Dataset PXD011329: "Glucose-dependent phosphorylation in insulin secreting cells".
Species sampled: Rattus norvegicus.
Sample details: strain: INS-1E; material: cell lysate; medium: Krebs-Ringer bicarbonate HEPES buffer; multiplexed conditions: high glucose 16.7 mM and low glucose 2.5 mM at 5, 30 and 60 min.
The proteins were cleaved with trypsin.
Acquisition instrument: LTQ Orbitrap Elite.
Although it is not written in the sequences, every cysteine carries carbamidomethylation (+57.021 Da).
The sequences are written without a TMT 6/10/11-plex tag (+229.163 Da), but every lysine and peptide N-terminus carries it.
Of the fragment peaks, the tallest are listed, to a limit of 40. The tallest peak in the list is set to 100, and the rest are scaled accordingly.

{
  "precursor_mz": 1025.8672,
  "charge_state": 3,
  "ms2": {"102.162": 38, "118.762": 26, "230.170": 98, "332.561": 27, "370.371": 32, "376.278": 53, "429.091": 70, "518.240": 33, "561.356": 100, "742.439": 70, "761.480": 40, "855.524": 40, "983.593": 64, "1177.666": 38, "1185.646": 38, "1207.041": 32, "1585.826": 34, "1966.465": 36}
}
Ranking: {"GLQVDLQSDGAAAEDTVASEQSLGQK": 0.60}
Neutral mass: 3074.580 Da
Marked peaks: y1 (376.278) | b5 (742.439) | y5 (761.480) | b6 (855.524) | b9 (1185.646)